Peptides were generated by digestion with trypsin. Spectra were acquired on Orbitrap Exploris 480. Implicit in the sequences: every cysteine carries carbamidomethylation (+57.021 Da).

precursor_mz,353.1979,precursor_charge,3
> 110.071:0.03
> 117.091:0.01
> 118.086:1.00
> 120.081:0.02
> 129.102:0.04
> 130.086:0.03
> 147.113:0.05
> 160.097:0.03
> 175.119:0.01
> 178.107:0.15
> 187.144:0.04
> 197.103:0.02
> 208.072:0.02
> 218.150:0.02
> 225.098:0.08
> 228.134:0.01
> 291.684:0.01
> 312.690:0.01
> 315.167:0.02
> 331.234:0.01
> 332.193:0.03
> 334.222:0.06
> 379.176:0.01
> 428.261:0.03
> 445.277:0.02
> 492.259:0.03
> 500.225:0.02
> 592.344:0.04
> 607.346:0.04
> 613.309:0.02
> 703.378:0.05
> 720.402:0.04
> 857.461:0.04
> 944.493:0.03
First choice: LSHQFINAK
Confidence: 99%
PTMs: none | Backbone bonds with an ion: 8 of 8 | Neutral mass: 1056.572 Da | Termini: one end was not made by the enzyme
Fragment assignments:
147.113	y1
218.150	y2
332.193	y3
445.277	y4
592.344	y5
720.402	y6
857.461	y7
944.493	y8
613.309	b5
129.102	y1-H2O
130.086	y1-NH3
315.167	y3-NH3
703.378	y6-NH3
500.225	internal SHQF
110.071	H immonium
120.081	F immonium